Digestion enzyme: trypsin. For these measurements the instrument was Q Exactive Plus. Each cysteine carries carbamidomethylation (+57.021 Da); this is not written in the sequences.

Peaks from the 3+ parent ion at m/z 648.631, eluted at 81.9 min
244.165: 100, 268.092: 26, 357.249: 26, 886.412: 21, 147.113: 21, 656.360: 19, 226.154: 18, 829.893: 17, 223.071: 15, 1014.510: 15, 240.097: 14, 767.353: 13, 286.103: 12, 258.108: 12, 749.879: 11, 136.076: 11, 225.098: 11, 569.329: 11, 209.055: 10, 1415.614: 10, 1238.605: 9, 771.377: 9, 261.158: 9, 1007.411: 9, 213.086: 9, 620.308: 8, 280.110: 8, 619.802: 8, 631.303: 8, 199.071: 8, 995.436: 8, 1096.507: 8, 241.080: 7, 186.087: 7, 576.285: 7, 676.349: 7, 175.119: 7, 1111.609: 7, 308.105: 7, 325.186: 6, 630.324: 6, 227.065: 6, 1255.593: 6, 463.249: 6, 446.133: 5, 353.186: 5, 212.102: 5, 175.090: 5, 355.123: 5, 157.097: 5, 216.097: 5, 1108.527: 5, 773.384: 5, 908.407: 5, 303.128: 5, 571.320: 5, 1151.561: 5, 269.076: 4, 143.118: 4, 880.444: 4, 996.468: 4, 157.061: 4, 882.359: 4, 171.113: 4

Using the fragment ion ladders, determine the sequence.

The precursor at m/z 648.631, charge 3+, has a neutral mass of 1942.871 Da.

Reading the y ions from the C-terminus, with water plus a proton (19.018) as the start:
y1 147.113: +128.095 = K
y2 244.165: +97.052 = P
y3 357.249: +113.084 = L/I
y5 569.329: +212.080 = a gap that fits D + P (order open)
y6 656.360: +87.031 = S
y8 886.412: +230.052 = maybe D + D
y9 1014.510: +128.098 = K
y10 1151.561: +137.051 = H
y11 1238.605: +87.044 = S
From the last y ion to the intact peptide (MH+): 705.27 = a gap of unknown composition

b ladder as read from the N-terminus, with a proton (1.007) as the base:
b1 157.061: +156.054 = N with the terminal +42.01
b2 286.103: +129.042 = E
b3 446.133: +160.030 = C(+57.02)

Given the precursor mass, the b ion at 446.133 and the y ion at 1238.605 break bonds that are 260.15 apart: a gap that fits F + L/I (order open)

The steps fix (ac)-NEC<260.15>SHK<230.052>S<212.080>LPK, where a mass stands for residues that they leave open. Read L as L or I.

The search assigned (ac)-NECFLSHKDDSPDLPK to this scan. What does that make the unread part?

FL accounts for the 260.15 gap (calc. 260.152).
DD accounts for the 230.052 gap (calc. 230.054).
PD accounts for the 212.080 gap (calc. 212.080).
Total: 1942.873 Da calculated, 1942.871 Da from the precursor.

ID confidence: 85%
Peak assignments:
* 147.113 = y_1
* 244.165 = y_2
* 357.249 = y_3
* 569.329 = y_5
* 656.360 = y_6
* 886.412 = y_8
* 1014.510 = y_9
* 1151.561 = y_10
* 576.285 = y_10++
* 1238.605 = y_11
* 619.802 = y_11++
* 676.349 = y_12++
* 749.879 = y_13++
* 829.893 = y_14++
* 157.061 = b_1
* 286.103 = b_2
* 446.133 = b_3
* 226.154 = y_2-H2O
* 268.092 = b_2-H2O
* 269.076 = b_2-NH3
* 258.108 = a_2
* 213.086 = int PD
* 225.098 = int SH
* 261.158 = int FL
* 280.110 = int CF-CO
* 308.105 = int CF
* 620.308 = y_11++ isotope